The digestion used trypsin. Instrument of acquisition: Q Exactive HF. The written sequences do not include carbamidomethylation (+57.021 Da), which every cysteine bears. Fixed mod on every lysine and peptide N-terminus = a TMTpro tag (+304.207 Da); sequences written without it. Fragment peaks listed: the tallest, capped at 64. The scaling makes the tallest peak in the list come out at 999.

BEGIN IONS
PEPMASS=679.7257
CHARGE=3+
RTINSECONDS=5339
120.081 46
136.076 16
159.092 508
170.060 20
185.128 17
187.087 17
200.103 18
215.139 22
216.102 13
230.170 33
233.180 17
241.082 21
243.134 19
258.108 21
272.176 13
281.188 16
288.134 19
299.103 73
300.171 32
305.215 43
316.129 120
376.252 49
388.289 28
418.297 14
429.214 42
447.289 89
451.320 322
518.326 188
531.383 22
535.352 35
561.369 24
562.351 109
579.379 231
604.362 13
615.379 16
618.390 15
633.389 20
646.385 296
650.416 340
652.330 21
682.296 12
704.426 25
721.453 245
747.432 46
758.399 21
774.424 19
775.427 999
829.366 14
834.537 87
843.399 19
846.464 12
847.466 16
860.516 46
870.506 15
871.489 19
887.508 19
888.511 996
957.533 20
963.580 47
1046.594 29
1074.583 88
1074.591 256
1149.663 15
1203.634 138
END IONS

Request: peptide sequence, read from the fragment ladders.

Precursor (3+) at m/z 679.7257: neutral mass 2036.155 Da.

y series, C-terminal end first, starting from the mass of water plus a proton (19.018):
y1 451.320: +432.302 = K(+304.21)
y2 579.379: +128.059 = Q
y3 650.416: +71.037 = A
y4 721.453: +71.037 = A
y5 834.537: +113.084 = L/I
y6 963.580: +129.043 = E
y7 1149.663: +186.083 = W
What is left from the last y ion to MH+: 887.50 = an unassigned stretch

In the b series, reading runs from the N-terminus and begins at a proton (1.007):
b1 376.252: +375.245 = A with the terminal +304.21
b2 447.289: +71.037 = A
b3 518.326: +71.037 = A
b4 646.385: +128.059 = Q
b5 775.427: +129.042 = E
b6 888.511: +113.084 = L/I
b7 1074.591: +186.080 = W
b8 1203.634: +129.043 = E

It matches AAAQELWELAAQK, which is 2036.155 Da by calculation. The mass differences alone cannot distinguish L from I.

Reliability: almost certain
Assignments: 775.427: b5, 888.511: b6, 159.092: imm(W), 650.416: y3, 451.320: y1, 646.385: b4, 1074.591: b7, 721.453: y4, 579.379: y2, 518.326: b3, 1203.634: b8, 316.129: int. WE, 562.351: y2-NH3, 447.289: b2, 834.537: y5, 376.252: b1, 963.580: y6, 747.432: a5, 860.516: a6, 305.215: intact tag, 429.214: int. ELW, 300.171: int. LW, 1046.594: a7, 704.426: y4-NH3, 561.369: y2-H2O, 215.139: int. EL-CO, 758.399: b5-NH3, 258.108: int. QE, 633.389: y3-NH3, 243.134: int. EL, 288.134: int. WE-CO, 871.489: b6-NH3, 200.103: int. AQ, 185.128: int. LA, 618.390: a4, 1149.663: y7, 870.506: b6-H2O, 272.176: int. LW-CO